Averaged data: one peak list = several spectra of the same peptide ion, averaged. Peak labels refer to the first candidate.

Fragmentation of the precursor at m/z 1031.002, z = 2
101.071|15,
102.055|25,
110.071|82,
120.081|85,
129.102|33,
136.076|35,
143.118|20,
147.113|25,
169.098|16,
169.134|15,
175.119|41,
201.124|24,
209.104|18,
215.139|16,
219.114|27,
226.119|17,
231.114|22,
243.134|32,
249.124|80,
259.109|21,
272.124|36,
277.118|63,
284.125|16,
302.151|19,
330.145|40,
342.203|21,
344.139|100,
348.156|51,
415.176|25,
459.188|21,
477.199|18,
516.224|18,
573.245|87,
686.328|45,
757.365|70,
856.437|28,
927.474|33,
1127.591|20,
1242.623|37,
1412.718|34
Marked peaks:
y3: 344.139
y4: 415.176
y5: 516.224
y6: 573.245
y7: 686.328
y8: 757.365
y9: 856.437
y10: 927.474
y12: 1127.591
y13: 1242.623
y15: 1412.718
b2: 277.118
b3: 348.156
b4: 477.199
b2-H2O: 259.109
b3-H2O: 330.145
b4-H2O: 459.188
a1: 102.055
a2: 249.124
int SL: 201.124
int AH: 209.104
int FA: 219.114
int AEA: 272.124
Imm-H: 110.071
Imm-F: 120.081
Top hit: EFAEATGIDSLAVAIGTAHGM, probability 0.99
PTMs: none
Chemical formula: C89H141N23O31S
From protein: D-tagatose-1,6-bisphosphate aldolase subunit GatY (gatY, P0C8J6)
Residues: 162-182
Taxon: Escherichia coli
Order not fixed by the main ion series: E1-F2, A5-T6, G7-I8, S10-L11, H19-M21

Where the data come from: The sample is from Escherichia coli. The fragments were produced by HCD.